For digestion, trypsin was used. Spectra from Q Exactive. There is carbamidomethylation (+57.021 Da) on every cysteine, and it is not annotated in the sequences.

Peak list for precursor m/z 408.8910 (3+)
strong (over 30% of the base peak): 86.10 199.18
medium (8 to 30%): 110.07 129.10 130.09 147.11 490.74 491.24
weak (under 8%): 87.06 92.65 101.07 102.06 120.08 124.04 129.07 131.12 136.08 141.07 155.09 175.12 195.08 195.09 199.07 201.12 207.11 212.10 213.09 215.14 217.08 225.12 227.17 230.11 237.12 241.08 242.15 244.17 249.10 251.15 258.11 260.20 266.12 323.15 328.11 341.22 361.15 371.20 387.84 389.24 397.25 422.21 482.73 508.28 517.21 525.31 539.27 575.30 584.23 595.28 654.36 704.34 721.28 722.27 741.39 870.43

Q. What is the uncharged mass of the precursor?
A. Evaluating 3 × (m/z − 1.00728) gives 1223.651 Da.

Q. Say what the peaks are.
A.
147.11 y1
260.20 y2
397.25 y3
525.31 y4
654.36 y5
741.39 y6
371.20 y6^2
870.43 y7
227.17 b2
129.10 y1-18
130.09 y1-17
508.28 y4-17
490.74 y8-18^2
199.18 a2
199.07 internal ES-18
217.08 internal ES
230.11 internal QE-28
242.15 internal IQ
251.15 internal HL
258.11 internal QE
266.12 internal QH
86.10 L/I immonium
101.07 Q immonium
102.06 E immonium
110.07 H immonium
491.24 y8-18^2 M+1

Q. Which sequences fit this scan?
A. LIQESEQHLK (99%)

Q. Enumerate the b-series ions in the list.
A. b2.

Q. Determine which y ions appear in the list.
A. y1, y2, y3, y4, y5, y6 and y7.

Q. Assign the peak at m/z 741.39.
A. Assignment for m/z 741.39: y6, i.e. the last 6 residues (SEQHLK), charge 1+.